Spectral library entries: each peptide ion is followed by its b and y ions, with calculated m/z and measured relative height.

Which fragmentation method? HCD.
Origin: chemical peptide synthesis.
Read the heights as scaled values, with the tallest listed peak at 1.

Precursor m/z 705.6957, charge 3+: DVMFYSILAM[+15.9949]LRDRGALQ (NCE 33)
147.0764; 0.09 [y1]
215.1026; 0.92 [b2]
260.1605; 0.04 [y2]
346.1431; 0.44 [b3]
464.7698; 0.01 [y8²⁺]
493.2115; 0.08 [b4]
538.2875; 0.02 [y9²⁺]
544.3202; 0.11 [y5]
573.8060; 0.12 [y10²⁺]
630.3481; 0.17 [y11²⁺]
656.2748; 0.01 [b5]
659.3471; 0.02 [y6]
686.8901; 0.15 [y12²⁺]
730.4061; 0.67 [y13²⁺]
811.9378; 1.00 [y14²⁺]
885.4720; 0.68 [y15²⁺]
950.9922; 0.48 [y16²⁺]

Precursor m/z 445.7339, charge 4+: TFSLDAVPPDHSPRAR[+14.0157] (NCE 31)
189.1346; 0.05 [y1]
249.1234; 0.05 [b2]
317.1703; 0.05 [y8³⁺]
336.1554; 0.02 [b3]
349.5212; 0.28 [y9³⁺]
369.2119; 0.40 [y6²⁺]
426.7254; 0.09 [y7²⁺]
475.2518; 0.59 [y8²⁺]
513.3256; 0.03 [y4]
523.7781; 1.00 [y9²⁺]
564.2664; 0.04 [b5]
573.3123; 0.04 [y10²⁺]
608.8309; 0.05 [y11²⁺]
635.3035; 0.03 [b6]
666.3444; 0.08 [y12²⁺]
737.4165; 0.02 [y6]

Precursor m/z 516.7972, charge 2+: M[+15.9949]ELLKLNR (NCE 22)
175.1190; 0.18 [y1]
277.0853; 0.67 [b2]
289.1619; 0.21 [y2]
378.7581; 0.30 [y6²⁺]
390.1693; 0.85 [b3]
402.2459; 0.64 [y3]
443.2794; 0.09 [y7²⁺]
503.2534; 0.33 [b4]
530.3409; 0.88 [y4]
631.3484; 0.06 [b5]
643.4250; 1.00 [y5]
744.4324; 0.09 [b6]
756.5090; 0.73 [y6]
858.4753; 0.09 [b7]
885.5516; 0.09 [y7]

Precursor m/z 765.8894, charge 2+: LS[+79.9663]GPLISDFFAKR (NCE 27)
175.1190; 0.10 [y1]
303.2139; 0.02 [y2]
374.2510; 0.03 [y3]
435.1639; 0.01 [b4]
492.2691; 0.02 [y8²⁺]
521.3195; 0.04 [y4]
597.3375; 0.21 [y10²⁺]
625.8482; 0.29 [y11²⁺]
668.3879; 0.20 [y5]
709.3474; 0.04 [y12²⁺]
783.4148; 0.14 [y6]
870.4468; 1.00 [y7]
983.5309; 0.28 [y8]
1096.6150; 0.05 [y9]
1193.6677; 0.05 [y10]

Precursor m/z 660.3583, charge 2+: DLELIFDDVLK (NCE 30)
147.1128; 0.07 [y1]
229.1183; 0.67 [b2]
260.1969; 0.10 [y2]
358.1609; 0.87 [b3]
359.2653; 0.06 [y3]
425.2395; 0.03 [y7²⁺]
471.2449; 0.37 [b4]
474.2922; 0.10 [y4]
584.3290; 0.04 [b5]
589.3192; 0.16 [y5]
736.3876; 1.00 [y6]
849.4716; 0.90 [y7]
962.5557; 0.63 [y8]
1091.5983; 0.41 [y9]

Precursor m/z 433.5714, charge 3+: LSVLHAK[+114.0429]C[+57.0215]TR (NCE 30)
175.1190; 0.04 [y1]
201.1234; 0.07 [b2]
276.1666; 0.02 [y2]
300.1918; 0.02 [b3]
375.1898; 0.01 [y5²⁺]
436.1973; 0.07 [y3]
443.7192; 0.75 [y6²⁺]
500.2613; 0.41 [y7²⁺]
549.7955; 0.27 [y8²⁺]
593.3115; 1.00 [y9²⁺]
678.3351; 0.15 [y4]
749.3723; 0.41 [y5]
886.4312; 0.23 [y6]
999.5153; 0.06 [y7]

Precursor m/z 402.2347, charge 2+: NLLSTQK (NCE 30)
147.1128; 0.10 [y1]
228.1343; 0.21 [b2]
275.1714; 0.14 [y2]
288.6712; 0.02 [y5²⁺]
341.2183; 0.08 [b3]
376.2191; 0.22 [y3]
463.2511; 0.68 [y4]
576.3351; 1.00 [y5]
689.4192; 0.08 [y6]

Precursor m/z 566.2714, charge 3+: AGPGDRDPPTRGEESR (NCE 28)
262.1510; 0.04 [y2]
514.7596; 1.00 [y9²⁺]
669.2951; 0.44 [b7]
718.3317; 0.04 [b14²⁺]

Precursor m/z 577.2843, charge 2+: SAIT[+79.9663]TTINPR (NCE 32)
159.0764; 0.30 [b2]
175.1190; 0.09 [y1]
272.1717; 0.46 [y2]
351.2007; 0.03 [y6²⁺]
386.2146; 0.35 [y3]
498.2497; 0.03 [y8²⁺]
499.2987; 0.43 [y4]
600.3464; 1.00 [y5]
701.3940; 0.80 [y6]
882.3969; 0.13 [b8]
995.4921; 0.02 [y8]

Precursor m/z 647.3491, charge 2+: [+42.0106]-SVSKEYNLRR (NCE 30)
175.1190; 1.00 [y1]
229.1183; 0.08 [b2]
316.1503; 0.12 [b3]
361.2088; 0.08 [y5²⁺]
425.7301; 0.08 [y6²⁺]
489.7776; 0.11 [y7²⁺]
533.2936; 0.25 [y8²⁺]
558.3470; 0.08 [y4]
573.2878; 0.25 [b5]
582.8278; 0.20 [y9²⁺]
721.4104; 0.24 [y5]
736.3512; 0.08 [b6]
850.4530; 0.15 [y6]
1065.5800; 0.08 [y8]
1119.5793; 0.47 [b9]

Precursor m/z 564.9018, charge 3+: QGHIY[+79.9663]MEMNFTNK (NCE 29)
147.1128; 0.20 [y1]
261.1557; 0.34 [y2]
323.1462; 0.13 [b3]
340.1336; 0.28 [b5²⁺]
362.2034; 0.52 [y3]
436.2303; 0.14 [b4]
470.1751; 0.13 [b7²⁺]
509.2718; 0.63 [y4]
623.3148; 1.00 [y5]
679.2599; 0.25 [b5]
754.3552; 0.57 [y6]
883.3978; 0.20 [y7]
939.3430; 0.19 [b7]
1014.4383; 0.08 [y8]